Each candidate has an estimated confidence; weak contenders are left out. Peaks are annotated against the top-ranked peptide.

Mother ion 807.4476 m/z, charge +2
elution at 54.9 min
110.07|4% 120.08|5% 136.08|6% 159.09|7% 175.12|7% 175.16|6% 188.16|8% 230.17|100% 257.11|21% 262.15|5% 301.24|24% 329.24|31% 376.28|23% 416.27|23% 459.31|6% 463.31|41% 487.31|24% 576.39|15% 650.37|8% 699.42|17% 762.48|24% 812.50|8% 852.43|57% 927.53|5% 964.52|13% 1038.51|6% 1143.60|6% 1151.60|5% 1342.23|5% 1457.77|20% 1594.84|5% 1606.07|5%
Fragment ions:
376.28  y1+ +K(+229.16)
463.31  y2+ +S
576.39  y3+ +I
762.48  y4+ +W
329.24  b1+ +(+229.16)-V
416.27  b2+ +S
487.31  b3+ +A
650.37  b4+ +Y
852.43  b6+ +SD
1038.51  b7+ +W
1151.60  b8+ +I
301.24  a1+
459.31  a3+
136.08  imm Y
159.09  imm W
230.17  intact tag
Peptide call: (+229.16)-VSAYSDWISK(+229.16)
Match confidence: 0.99
Mods: a TMT 6/10/11-plex tag on the N-terminus and a TMT 6/10/11-plex tag on K10; Formula: C69[13C]8H118N14[15N]2O21; Precursor error: -3.7 ppm; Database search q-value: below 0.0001; Organism: Danio rerio; Measured neutral mass: 1612.881 Da; Order taken from the database: S5-D6

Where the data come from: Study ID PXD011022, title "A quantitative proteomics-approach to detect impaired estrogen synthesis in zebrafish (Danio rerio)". The sample comes from Danio rerio. The sample: material: testis; time: 21 days exposure. Cleaved with trypsin. Data acquired on Q Exactive.